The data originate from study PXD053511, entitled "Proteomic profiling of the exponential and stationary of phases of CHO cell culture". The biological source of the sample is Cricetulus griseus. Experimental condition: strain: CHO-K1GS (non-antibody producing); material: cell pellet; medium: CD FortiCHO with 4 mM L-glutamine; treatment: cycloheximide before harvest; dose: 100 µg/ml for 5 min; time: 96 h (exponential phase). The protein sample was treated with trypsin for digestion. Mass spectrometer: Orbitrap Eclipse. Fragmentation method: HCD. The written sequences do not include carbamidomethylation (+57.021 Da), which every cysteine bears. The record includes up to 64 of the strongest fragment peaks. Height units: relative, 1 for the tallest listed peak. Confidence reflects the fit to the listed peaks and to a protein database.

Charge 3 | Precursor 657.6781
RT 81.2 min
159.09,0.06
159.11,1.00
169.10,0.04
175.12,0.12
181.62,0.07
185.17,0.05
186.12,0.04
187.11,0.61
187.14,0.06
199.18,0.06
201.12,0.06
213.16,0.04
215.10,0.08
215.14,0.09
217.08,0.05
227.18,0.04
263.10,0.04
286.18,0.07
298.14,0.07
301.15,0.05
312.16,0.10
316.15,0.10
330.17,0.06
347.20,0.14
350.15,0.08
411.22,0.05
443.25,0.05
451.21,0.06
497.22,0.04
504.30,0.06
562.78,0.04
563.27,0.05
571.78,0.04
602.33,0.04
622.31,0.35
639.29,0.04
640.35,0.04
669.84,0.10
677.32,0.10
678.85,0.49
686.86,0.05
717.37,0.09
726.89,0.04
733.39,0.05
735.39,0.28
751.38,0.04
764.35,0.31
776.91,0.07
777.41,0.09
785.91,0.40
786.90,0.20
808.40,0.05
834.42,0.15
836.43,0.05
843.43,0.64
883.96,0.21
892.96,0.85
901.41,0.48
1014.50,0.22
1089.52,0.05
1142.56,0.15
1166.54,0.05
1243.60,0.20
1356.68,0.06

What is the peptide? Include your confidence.
SVVDTLLTQLHSSQDTAR
Reliability: near certain, 99%

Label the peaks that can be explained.
159.11: a2, 169.10: b2-H2O, 175.12: y1, 187.11: b2, 187.14: int. TL-CO, 199.18: int. LL-CO, 215.10: int. VD, 215.14: int. TL, 217.08: int. DT, 227.18: int. LL, 286.18: b3, 298.14: int. VDT-H2O, 312.16: int. DTL-H2O, 316.15: int. VDT, 330.17: int. DTL, 347.20: y3, 443.25: int. DTLL, 451.21: y8(2+), 562.78: y10-H2O(2+), 563.27: y10-NH3(2+), 571.78: y10(2+), 622.31: y11(2+), 669.84: y12-H2O(2+), 677.32: y6, 678.85: y12(2+), 735.39: y13(2+), 764.35: y7, 776.91: y14-H2O(2+), 777.41: y14-H2O(2+) iso1, 785.91: y14(2+), 834.42: y15-H2O(2+), 843.43: y15(2+), 883.96: y16-H2O(2+), 892.96: y16(2+), 901.41: y8, 1014.50: y9, 1142.56: y10, 1243.60: y11, 1356.68: y12